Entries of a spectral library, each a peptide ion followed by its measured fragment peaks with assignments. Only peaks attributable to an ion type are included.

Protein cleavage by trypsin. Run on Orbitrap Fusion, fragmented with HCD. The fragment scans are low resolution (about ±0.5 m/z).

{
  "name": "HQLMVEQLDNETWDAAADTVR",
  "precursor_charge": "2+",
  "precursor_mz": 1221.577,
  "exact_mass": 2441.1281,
  "MZ": [157.16,175.06,249.11,266.06,361.16,375.22,379.22,482.13,490.23,510.17,511.19,561.25,609.30,632.32,703.27,738.33,818.45,866.47,1105.85,1348.55,1349.54,1463.56,1576.69],
  "rel_int": [17,45,23,100,23,46,62,18,17,86,23,21,47,31,69,33,25,53,62,40,42,26,10],
  "ion": ["y1-H2O","y1","b2-NH3","b2","b3-H2O","y3","b3","a4","y4","b4","b4 isotope","y5","b5","y6","y7","b6","y8","b7","y10","y12","y12 isotope","y13","y14"]
}
Match probability: 0.99